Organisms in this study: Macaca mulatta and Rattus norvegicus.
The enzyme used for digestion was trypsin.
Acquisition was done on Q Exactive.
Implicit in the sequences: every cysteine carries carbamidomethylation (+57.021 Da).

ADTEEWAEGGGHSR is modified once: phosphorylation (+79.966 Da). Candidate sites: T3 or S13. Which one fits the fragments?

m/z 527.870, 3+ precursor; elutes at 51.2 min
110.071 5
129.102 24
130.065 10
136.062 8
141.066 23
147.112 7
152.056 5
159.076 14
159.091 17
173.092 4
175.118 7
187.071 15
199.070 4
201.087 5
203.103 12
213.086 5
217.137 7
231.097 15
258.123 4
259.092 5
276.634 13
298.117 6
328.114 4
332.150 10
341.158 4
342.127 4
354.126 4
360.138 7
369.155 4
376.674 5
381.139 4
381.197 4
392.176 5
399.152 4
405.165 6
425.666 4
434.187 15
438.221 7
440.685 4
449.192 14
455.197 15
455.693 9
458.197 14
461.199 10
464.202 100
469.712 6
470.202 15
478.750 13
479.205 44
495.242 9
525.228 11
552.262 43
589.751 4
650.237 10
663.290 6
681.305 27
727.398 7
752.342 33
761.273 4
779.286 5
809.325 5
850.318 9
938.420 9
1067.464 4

S13 is the modified position, so the peptide reads ADTEEWAEGGGHS(ph)R. The evidence from y6 at 650.237, y7 at 779.286 and y8 at 850.318 fits S13 and not T3.

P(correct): 99%
Assigned peaks: 552.262 is y6-H3PO4 | 752.342 is y8-H3PO4 | 681.305 is y7-H3PO4 | 159.091 is imm W | 187.071 is b2 | 159.076 is a2 | 276.634 is y6-H3PO4++ | 650.237 is y6 | 938.420 is y9-H3PO4 | 850.318 is y8 | 495.242 is y5-H3PO4 | 438.221 is y4-H3PO4 | 360.138 is int. TEE | 175.118 is y1 | 469.712 is y9-H3PO4++ | 376.674 is y8-H3PO4++ | 110.071 is imm H | 779.286 is y7 | 381.197 is y3-H3PO4 | 761.273 is y7-H2O | 1067.464 is y10-H3PO4 | 399.152 is b4-H2O | 341.158 is y7-H3PO4++ | 381.139 is y7-H2O++ | 342.127 is int. TEE-H2O | 425.666 is y8++